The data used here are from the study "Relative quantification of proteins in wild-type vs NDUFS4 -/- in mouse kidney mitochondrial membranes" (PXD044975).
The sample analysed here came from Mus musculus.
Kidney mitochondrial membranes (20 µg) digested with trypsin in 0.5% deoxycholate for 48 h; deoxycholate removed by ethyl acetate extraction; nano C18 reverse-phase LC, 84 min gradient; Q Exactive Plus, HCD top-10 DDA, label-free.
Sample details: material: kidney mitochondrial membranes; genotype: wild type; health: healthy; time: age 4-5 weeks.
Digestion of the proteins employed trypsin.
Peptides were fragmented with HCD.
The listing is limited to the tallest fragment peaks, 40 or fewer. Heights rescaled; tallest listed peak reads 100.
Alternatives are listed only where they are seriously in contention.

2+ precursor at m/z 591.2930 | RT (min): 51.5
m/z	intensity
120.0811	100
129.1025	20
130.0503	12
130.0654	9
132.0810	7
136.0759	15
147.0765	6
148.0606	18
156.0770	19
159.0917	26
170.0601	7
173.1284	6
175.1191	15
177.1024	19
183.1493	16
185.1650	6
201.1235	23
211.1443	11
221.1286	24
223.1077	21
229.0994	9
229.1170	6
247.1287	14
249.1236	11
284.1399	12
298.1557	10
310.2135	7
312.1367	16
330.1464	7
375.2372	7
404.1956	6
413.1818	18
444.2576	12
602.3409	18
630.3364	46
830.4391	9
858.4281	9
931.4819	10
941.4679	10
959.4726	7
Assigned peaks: 223.1077 y2, 444.2576 b4, 630.3364 b5, 858.4281 b7, 959.4726 b8, 941.4679 b8-H2O, 602.3409 a5, 830.4391 a7, 931.4819 a8, 312.1367 int. PMT-H2O, 330.1464 int. PMT, 120.0811 imm. F, 159.0917 imm. W
Interpretation: RSSLWPMTFG (80%)
Observed mass: 1180.571 Da